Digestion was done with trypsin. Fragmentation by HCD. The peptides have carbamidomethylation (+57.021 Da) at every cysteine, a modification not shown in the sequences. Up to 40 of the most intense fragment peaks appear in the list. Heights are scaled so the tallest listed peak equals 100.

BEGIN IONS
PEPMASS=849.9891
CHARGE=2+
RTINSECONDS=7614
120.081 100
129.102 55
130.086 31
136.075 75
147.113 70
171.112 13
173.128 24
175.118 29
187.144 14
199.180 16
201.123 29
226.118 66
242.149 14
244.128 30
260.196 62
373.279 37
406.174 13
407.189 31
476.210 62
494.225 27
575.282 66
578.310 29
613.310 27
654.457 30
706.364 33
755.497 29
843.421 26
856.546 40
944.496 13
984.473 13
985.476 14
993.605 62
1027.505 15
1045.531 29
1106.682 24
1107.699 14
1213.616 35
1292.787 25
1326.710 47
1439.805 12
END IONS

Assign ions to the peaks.
147.113,y_1 +K
260.196,y_2 +L
373.279,y_3 +L
654.457,y_6 +PAI
755.497,y_7 +T
856.546,y_8 +T
993.605,y_9 +H
1106.682,y_10 +L
1292.787,y_12 +SV
244.128,b_2 +[Carbamyl]-TV
407.189,b_3 +Y
494.225,b_4 +S
706.364,b_6 +VL
843.421,b_7 +H
944.496,b_8 +T
1045.531,b_9 +T
1213.616,b_11 +PA
1326.710,b_12 +I
1439.805,b_13 +L
129.102,y_1-18
130.086,y_1-17
226.118,b_2-18
476.210,b_4-18
575.282,b_5-18
1027.505,b_9-18
136.075,Y immonium

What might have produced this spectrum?
1. [Carbamyl]-TVYSVLHTTPAILLK (confident, 99%)